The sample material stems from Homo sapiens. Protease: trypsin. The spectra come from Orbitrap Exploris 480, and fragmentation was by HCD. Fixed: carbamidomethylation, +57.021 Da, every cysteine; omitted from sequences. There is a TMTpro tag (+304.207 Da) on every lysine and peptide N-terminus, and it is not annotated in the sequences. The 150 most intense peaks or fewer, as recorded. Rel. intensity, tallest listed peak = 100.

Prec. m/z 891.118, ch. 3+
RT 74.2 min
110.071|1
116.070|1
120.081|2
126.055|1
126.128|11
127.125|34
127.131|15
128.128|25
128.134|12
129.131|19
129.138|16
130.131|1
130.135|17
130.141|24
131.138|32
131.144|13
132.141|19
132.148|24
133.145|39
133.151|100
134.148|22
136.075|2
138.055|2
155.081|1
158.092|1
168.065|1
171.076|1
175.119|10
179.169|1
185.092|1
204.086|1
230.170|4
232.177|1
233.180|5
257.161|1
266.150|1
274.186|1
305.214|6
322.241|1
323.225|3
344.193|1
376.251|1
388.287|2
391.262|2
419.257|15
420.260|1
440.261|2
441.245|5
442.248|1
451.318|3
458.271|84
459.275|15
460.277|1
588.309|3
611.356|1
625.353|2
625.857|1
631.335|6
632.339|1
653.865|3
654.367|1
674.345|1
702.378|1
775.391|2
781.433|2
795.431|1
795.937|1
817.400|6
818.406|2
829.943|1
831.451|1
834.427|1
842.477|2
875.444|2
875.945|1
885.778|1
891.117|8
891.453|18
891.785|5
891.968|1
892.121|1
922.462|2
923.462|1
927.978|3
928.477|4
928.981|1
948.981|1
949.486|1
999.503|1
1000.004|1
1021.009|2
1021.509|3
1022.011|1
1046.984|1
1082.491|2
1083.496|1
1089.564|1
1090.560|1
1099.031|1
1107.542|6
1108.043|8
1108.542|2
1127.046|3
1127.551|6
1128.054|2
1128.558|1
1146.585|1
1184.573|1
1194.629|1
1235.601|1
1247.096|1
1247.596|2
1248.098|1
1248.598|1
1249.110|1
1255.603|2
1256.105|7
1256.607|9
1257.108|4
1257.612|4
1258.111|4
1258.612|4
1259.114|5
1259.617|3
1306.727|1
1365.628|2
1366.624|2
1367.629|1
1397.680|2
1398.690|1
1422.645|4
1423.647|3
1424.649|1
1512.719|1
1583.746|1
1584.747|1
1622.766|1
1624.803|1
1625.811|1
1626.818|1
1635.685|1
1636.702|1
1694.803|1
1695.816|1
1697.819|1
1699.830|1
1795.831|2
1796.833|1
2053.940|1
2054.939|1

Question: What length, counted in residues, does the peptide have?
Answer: It has 18 residues.

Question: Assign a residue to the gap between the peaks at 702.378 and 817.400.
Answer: Between the peaks lies a gap of 115.022, matching aspartate (D), for which the residue mass is 115.027.

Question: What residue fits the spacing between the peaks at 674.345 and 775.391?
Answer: It works out to 101.046, which fits threonine (T) (residue mass 101.048).

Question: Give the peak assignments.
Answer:
| m/z | ion |
|---|---|
| 175.119 | y1 |
| 274.186 | y2 |
| 458.271 | y4 |
| 674.345 | y6 |
| 775.391 | y7 |
| 922.462 | y8 |
| 1082.491 | y9 |
| 1365.628 | y11 |
| 1422.645 | y12 |
| 927.978 | y13^2 |
| 1021.009 | y15^2 |
| 1127.046 | y17^2 |
| 419.257 | b1 |
| 631.335 | b3 |
| 702.378 | b4 |
| 817.400 | b5 |
| 625.353 | b6^2 |
| 1306.727 | b7 |
| 653.865 | b7^2 |
| 795.431 | b9^2 |
| 875.444 | b10^2 |
| 948.981 | b11^2 |
| 999.503 | b12^2 |
| 1107.542 | b14^2 |
| 158.092 | y1-NH3 |
| 257.161 | y2-NH3 |
| 344.193 | y3-NH3 |
| 440.261 | y4-H2O |
| 441.245 | y4-NH3 |
| 1099.031 | b14-NH3^2 |
| 391.262 | a1 |
| 891.117 | parent^3 |
| 155.081 | internal-GP |
| 185.092 | internal-PS |
| 831.451 | internal-PDADK |
| 120.081 | imm F |
| 305.214 | intact tag |
| 126.128 | tag reporter |
| 127.125 | tag reporter |
| 127.131 | tag reporter |
| 128.128 | tag reporter |
| 128.134 | tag reporter |
| 129.131 | tag reporter |
| 129.138 | tag reporter |
| 130.131 | tag reporter |
| 130.135 | tag reporter |
| 130.141 | tag reporter |
| 131.138 | tag reporter |
| 131.144 | tag reporter |
| 132.141 | tag reporter |
| 132.148 | tag reporter |
| 133.145 | tag reporter |
| 133.151 | tag reporter |
| 134.148 | tag reporter |
| 420.260 | b1 iso1 |
| 442.248 | y4-NH3 iso1 |
| 459.275 | y4 iso1 |
| 460.277 | y4 iso2 |
| 625.857 | b6^2 iso1 |
| 632.339 | b3 iso1 |
| 654.367 | b7^2 iso1 |
| 795.937 | b9^2 iso1 |
| 818.406 | b5 iso1 |
| 875.945 | b10^2 iso1 |
| 891.453 | parent^3 iso1 |
| 891.785 | parent^3 iso2 |
| 892.121 | parent^3 iso3 |
| 923.462 | y8 iso1 |
| 928.477 | y13^2 iso1 |
| 928.981 | y13^2 iso2 |
| 949.486 | b11^2 iso1 |
| 1000.004 | b12^2 iso1 |
| 1021.509 | y15^2 iso1 |
| 1022.011 | y15^2 iso2 |
| 1083.496 | y9 iso1 |
| 1108.043 | b14^2 iso1 |
| 1108.542 | b14^2 iso2 |
| 1127.551 | y17^2 iso1 |
| 1128.054 | y17^2 iso2 |
| 1128.558 | y17^2 iso3 |
| 1366.624 | y11 iso1 |
| 1367.629 | y11 iso2 |
| 1423.647 | y12 iso1 |
| 1424.649 | y12 iso2 |

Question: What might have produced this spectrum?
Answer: NPDADKGPWCFTTDPSVR
Probability: 99%